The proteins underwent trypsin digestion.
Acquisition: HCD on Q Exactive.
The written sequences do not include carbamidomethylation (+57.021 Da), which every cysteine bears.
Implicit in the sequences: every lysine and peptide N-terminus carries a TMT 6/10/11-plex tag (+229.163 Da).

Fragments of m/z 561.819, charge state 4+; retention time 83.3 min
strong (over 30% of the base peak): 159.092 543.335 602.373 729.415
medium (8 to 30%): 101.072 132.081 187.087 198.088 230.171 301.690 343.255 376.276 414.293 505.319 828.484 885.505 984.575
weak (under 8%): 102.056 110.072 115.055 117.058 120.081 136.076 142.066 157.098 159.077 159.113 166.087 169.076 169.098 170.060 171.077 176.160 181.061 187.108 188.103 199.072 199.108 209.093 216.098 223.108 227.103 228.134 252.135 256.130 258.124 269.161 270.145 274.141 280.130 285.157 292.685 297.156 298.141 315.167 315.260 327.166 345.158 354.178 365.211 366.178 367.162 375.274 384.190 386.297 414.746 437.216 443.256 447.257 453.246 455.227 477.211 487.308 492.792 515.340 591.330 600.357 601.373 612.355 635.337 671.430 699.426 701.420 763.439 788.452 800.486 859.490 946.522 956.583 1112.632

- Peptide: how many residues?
  16 residues long.

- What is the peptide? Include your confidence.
  LAEWVGVQSVSAWPEK 99%

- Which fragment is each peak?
  159.092 imm. W, 602.373 y3, 543.335 b3, 729.415 b4, 376.276 y1, 301.690 y3 2+, 885.505 b6, 505.319 y2, 230.171 intact tag, 828.484 b5, 101.072 imm. Q, 198.088 int QS-H2O, 414.293 b2, 984.575 b7, 343.255 b1, 157.098 int VG, 701.420 a4, 788.452 y4, 946.522 y6, 297.156 int VQS-H2O, 216.098 int QS, 159.113 int SV-CO, 199.108 int PE-CO, 515.340 a3, 285.157 int GVQ, 187.108 int SV, 256.130 int SVS-H2O, 227.103 int PE, 228.134 int VQ, 315.260 a1, 487.308 y2-H2O, 102.056 imm. E, 159.077 int SA, 859.490 y5, 315.167 int VQS, 800.486 a5, 169.098 int SV-H2O, 292.685 y3-H2O 2+, 956.583 a7, 1112.632 b8, 258.124 int AW, 209.093 int PE-H2O, 274.141 int SVS, 386.297 a2, 188.103 int QS-CO, 345.158 int SAW

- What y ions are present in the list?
  y1, y2, y3, y4, y5 and y6.

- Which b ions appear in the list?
  b1, b2, b3, b4, b5, b6, b7 and b8.

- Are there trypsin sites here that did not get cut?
  None.

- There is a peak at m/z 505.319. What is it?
  That peak, m/z 505.319, is y2: the last 2 residues (EK), charge 1+.